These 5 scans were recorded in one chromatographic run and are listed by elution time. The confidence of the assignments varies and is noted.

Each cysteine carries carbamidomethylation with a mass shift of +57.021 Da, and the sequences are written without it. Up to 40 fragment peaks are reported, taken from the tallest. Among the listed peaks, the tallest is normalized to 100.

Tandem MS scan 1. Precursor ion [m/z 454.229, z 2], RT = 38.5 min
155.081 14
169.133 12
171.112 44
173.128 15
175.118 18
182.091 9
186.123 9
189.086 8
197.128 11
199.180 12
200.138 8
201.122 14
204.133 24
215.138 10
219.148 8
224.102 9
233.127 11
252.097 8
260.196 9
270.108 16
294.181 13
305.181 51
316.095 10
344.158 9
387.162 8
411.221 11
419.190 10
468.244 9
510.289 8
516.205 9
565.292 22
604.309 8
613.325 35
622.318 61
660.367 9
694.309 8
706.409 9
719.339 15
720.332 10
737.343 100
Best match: GIDGPYTGK
Confidence: 0.98
Calculated mass: 906.4447 Da; Order taken from the database: G1-I2, G8-K9
Annotated peaks:
155.081 14 internal-GP
169.133 12 ?
171.112 44 b2
173.128 15 ?
175.118 18 ?
182.091 9 ?
186.123 9 y2-H2O
189.086 8 ?
197.128 11 ?
199.180 12 ?
200.138 8 ?
201.122 14 ?
204.133 24 y2
215.138 10 ?
219.148 8 ?
224.102 9 ?
233.127 11 ?
252.097 8 ?
260.196 9 ?
270.108 16 internal-DGP
294.181 13 ?
305.181 51 y3
316.095 10 ?
344.158 9 ?
387.162 8 ?
411.221 11 ?
419.190 10 internal-GPYT
468.244 9 y4
510.289 8 ?
516.205 9 ?
565.292 22 y5
604.309 8 y6-H2O
613.325 35 ?
622.318 61 y6
660.367 9 ?
694.309 8 ?
706.409 9 ?
719.339 15 y7-H2O
720.332 10 ?
737.343 100 y7

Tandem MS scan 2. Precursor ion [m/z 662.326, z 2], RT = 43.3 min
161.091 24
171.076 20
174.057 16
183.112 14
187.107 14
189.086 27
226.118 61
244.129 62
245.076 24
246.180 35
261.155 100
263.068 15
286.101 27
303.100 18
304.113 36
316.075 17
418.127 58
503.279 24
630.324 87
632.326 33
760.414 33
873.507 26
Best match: not identified

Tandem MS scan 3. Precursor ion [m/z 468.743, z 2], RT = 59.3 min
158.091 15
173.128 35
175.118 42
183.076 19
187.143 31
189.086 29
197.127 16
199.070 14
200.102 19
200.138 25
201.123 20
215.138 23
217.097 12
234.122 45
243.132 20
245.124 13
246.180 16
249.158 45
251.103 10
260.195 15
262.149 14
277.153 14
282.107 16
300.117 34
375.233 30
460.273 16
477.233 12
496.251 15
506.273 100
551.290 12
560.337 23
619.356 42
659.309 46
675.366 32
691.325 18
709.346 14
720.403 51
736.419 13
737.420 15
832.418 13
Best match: unknown

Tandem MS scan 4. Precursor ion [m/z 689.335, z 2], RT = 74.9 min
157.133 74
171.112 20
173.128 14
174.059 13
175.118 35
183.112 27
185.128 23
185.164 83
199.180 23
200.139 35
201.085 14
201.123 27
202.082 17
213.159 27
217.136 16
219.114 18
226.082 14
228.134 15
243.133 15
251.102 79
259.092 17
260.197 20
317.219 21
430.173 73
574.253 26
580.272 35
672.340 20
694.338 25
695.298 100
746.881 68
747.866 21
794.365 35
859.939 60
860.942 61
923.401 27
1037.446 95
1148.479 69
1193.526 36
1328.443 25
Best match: no reliable match

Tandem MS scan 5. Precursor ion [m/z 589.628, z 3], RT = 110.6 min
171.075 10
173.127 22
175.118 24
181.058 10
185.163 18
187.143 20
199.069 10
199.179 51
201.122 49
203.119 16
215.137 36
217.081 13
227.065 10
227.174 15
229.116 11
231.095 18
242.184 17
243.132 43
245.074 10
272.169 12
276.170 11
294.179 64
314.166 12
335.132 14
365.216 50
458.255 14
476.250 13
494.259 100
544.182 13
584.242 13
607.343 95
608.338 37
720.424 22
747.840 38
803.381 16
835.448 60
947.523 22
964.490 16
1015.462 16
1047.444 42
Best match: not identified

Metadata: Enzymatic digestion was performed using trypsin. Instrument used: Q Exactive.